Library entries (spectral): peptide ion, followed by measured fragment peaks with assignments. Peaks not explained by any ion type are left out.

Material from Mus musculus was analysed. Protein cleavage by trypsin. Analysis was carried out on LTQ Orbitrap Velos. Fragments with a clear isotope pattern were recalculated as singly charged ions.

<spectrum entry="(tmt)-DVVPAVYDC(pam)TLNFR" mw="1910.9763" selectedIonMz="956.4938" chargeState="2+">
<masses>1911.990 1369.658 1102.506 824.412 810.493 711.428 543.336 515.342 444.267 416.270 345.198 230.171 175.119</masses>
<heights>468 1000 82 352 107 81 698 106 805 269 550 198 137</heights>
<assignment>"parent" "y11" "y8" "y6" "b6" "b5" "b3" "a3" "b2" "a2" "b1" "whole tag" "y1"</assignment>
</spectrum>
How sure: 99%

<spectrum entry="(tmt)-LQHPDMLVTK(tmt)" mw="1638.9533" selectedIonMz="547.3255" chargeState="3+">
<masses>1064.582 951.495 820.454 689.478 608.374 580.377 576.394 477.325 471.315 376.277 344.128 230.171 110.072 104.053 101.071</masses>
<heights>199 460 856 339 852 244 861 1000 494 299 279 253 724 810 269</heights>
<assignment>"b7" "b6" "b5" "y4" "b3" "a3" "y3" "y2" "b2" "y1" "int(PDM)" "whole tag" "imm. H" "imm. M" "imm. Q"</assignment>
</spectrum>
How sure: 99%